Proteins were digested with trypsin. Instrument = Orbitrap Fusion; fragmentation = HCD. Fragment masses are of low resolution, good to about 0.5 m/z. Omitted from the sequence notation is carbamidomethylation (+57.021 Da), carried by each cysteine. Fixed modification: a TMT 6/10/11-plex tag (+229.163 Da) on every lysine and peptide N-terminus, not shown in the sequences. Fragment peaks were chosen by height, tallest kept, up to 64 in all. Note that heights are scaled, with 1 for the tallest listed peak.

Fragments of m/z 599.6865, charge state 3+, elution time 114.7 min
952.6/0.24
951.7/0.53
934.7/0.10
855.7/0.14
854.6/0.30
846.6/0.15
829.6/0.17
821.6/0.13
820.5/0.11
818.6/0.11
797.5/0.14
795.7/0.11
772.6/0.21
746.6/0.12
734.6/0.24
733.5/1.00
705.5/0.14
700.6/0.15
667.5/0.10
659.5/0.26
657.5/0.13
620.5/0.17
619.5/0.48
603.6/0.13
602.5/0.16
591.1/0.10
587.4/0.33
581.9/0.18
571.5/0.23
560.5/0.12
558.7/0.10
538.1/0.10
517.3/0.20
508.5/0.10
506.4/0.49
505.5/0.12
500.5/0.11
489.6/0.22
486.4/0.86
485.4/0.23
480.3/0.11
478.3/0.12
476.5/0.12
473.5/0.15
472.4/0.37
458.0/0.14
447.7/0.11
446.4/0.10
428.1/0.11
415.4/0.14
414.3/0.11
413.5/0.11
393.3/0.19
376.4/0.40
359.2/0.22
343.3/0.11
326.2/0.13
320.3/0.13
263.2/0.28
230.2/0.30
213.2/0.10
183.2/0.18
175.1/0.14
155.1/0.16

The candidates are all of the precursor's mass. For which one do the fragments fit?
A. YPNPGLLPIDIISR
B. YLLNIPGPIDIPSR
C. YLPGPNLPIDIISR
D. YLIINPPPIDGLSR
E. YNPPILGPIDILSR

It is B, YLLNIPGPIDIPSR. Totals of matched b and y ions: 3 for A, 15 for B, 4 for C, 9 for D and 3 for E.

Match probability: 0.99
Peak annotations: {"y1": 175.1, "y3": 359.2, "y4": 472.4, "y5": 587.4, "y6": 700.6, "y7": 797.5, "y8": 854.6, "y8(2+)": 428.1, "y9": 951.7, "y9(2+)": 476.5, "b1": 393.3, "b2": 506.4, "b3": 619.5, "b4": 733.5, "b5": 846.6, "b5-17": 829.6, "a4": 705.5, "y4 isotope": 473.5, "b3 isotope": 620.5, "b4 isotope": 734.6, "y8 isotope": 855.7, "y9 isotope": 952.6}